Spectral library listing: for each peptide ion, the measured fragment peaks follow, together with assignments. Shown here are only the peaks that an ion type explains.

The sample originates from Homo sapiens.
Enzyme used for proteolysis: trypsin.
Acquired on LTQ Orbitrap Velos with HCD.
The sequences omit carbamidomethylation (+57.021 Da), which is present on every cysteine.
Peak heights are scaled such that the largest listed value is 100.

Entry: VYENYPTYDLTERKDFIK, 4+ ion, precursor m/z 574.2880
102.055 (7) [immonium E]; 120.081 (10) [immonium F]; 129.102 (23) [y(1)-H2O]; 130.086 (11) [y(1)-NH3]
136.075 (100) [immonium Y]; 147.112 (18) [y(1)]; 235.143 (24) [a(2)]; 260.196 (9) [y(2)]
263.138 (9) [b(2)]; 392.180 (3) [b(3)]; 407.155 (10) [internal YEN]; 407.264 (5) [y(3)]
477.195 (3) [internal PTYD]; 506.223 (5) [b(4)]; 570.216 (2) [internal YENY]; 669.283 (5) [b(5)]
714.378 (3) [y(11)^2]; 764.902 (2) [y(12)^2]; 765.400 (2) [y(12)^2 M+1]; 804.424 (2) [y(13)-H2O^2]
813.430 (4) [y(13)^2]; 1036.576 (2) [y(8)]; 1149.664 (2) [y(9)]
Conf.: 99%

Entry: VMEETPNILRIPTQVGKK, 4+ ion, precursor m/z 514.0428
101.071 (18) [immonium Q]; 102.055 (28) [immonium E]; 104.053 (35) [immonium M]; 112.087 (6) [immonium R-NH3]
129.102 (100) [y(1)-H2O]; 130.086 (11) [y(1)-NH3]; 147.112 (33) [y(1)]; 203.120 (73) [a(2)]
231.116 (27) [b(2)]; 271.668 (6) [y(5)-NH3^2]; 332.228 (13) [y(3)]; 431.295 (10) [y(4)]
488.638 (14) [y(13)^3]; 570.364 (11) [y(10)^2]; 626.912 (9) [y(11)^2]; 683.924 (7) [y(12)^2]
732.453 (34) [y(13)^2]; 740.424 (10) [y(7)-NH3]; 757.453 (15) [y(7)]; 782.976 (8) [y(14)^2]
Conf.: 99%

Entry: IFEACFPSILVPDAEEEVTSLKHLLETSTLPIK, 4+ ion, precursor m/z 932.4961
110.071 (7) [immonium H]; 120.080 (36) [immonium F]; 129.102 (17) [y(1)-H2O]; 130.086 (8) [y(1)-NH3]
133.043 (7) [immonium C(cam)]; 147.112 (16) [y(1)]; 167.081 (9) [internal PS-H2O]; 183.148 (14) [internal LP-CO]
185.091 (17) [internal PS]; 201.123 (6) [internal SI]; 211.143 (18) [internal LP]; 213.086 (20) [internal PD]
227.174 (6) [internal IL]; 232.074 (9) [internal AC]; 233.164 (51) [a(2)]; 259.091 (7) [internal EE]
261.159 (41) [b(2)]; 277.117 (11) [internal FE]; 280.110 (9) [internal CF-CO]; 280.164 (15) [internal PSI-H2O]
284.122 (15) [internal PDA]; 298.175 (19) [internal PSI]; 308.104 (6) [internal CF]; 314.206 (6) [internal SIL]
343.105 (7) [internal EAC-H2O]; 348.154 (14) [internal FEA]; 357.248 (73) [y(3)]; 361.116 (11) [internal EAC]
379.142 (6) [internal ACF]; 390.200 (18) [b(3)]; 411.258 (31) [internal PSIL]; 413.165 (20) [internal PDAE]
461.238 (10) [b(4)]; 470.331 (8) [y(4)]; 508.186 (7) [internal FEAC]; 510.326 (18) [internal PSILV]
542.207 (12) [internal PDAEE]; 621.268 (13) [b(5)]; 658.409 (8) [y(6)]; 671.247 (15) [internal PDAEEE]
740.340 (7) [a(6)]; 759.458 (13) [y(7)]; 768.334 (30) [b(6)]; 817.434 (21) [y(22)^3]
888.502 (14) [y(8)]; 934.407 (22) [b(8)-H2O]; 952.417 (18) [b(8)]; 1001.583 (17) [y(9)]
1019.570 (7) [y(18)^2]; 1047.490 (25) [b(9)-H2O]; 1065.502 (34) [b(9)]; 1114.668 (15) [y(10)]
1119.605 (10) [y(20)^2]; 1177.127 (15) [y(21)^2]; 1178.588 (13) [b(10)]; 1225.651 (100) [y(22)^2]
1251.728 (23) [y(11)]; 1275.187 (12) [y(23)^2]; 1331.726 (6) [y(24)^2]; 1332.236 (12) [y(24)^2 M+1]
1379.824 (10) [y(12)]; 1380.819 (10) [y(12) M+1]; 1579.938 (8) [y(14)]; 1680.985 (10) [y(15)]
Conf.: 99%